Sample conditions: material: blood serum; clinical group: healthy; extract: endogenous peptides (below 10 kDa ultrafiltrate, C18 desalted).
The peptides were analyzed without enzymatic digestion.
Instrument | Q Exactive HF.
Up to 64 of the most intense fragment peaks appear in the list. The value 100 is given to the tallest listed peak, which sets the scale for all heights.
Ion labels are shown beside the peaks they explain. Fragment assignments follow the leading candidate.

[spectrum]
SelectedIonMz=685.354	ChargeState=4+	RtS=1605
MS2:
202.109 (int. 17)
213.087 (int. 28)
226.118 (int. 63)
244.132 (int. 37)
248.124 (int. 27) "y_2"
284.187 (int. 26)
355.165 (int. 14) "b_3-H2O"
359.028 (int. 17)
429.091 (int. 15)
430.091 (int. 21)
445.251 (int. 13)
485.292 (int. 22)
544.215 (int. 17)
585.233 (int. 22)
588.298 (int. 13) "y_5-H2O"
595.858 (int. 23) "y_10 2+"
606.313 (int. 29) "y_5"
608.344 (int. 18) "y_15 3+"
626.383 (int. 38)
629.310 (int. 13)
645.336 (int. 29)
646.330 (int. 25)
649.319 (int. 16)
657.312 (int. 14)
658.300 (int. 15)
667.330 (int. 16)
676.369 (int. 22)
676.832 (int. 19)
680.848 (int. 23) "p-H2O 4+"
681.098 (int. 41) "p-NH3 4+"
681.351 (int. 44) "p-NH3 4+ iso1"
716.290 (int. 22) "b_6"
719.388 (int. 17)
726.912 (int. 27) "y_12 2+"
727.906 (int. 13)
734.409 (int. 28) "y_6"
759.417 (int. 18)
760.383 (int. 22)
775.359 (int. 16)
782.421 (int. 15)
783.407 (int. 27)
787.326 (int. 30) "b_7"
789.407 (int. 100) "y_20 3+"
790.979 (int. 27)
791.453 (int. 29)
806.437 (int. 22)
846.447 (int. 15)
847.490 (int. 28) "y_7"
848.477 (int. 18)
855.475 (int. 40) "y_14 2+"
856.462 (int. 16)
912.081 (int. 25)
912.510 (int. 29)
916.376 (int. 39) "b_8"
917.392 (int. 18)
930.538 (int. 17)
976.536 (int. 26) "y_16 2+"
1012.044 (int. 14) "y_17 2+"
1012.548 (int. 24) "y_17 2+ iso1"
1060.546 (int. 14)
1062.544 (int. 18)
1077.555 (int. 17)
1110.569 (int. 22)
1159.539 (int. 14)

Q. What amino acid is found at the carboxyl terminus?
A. That is glutamine (Q).

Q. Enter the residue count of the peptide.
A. 23 residues.

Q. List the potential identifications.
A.
#1 (+42.01)-SDKPDMAEIEKFDKSKLKKTETQ, probability 0.98

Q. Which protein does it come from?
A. Thymosin beta-4 (TMSB4X, P62328), residues 2 to 24.

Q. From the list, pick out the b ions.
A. b6, b7 and b8.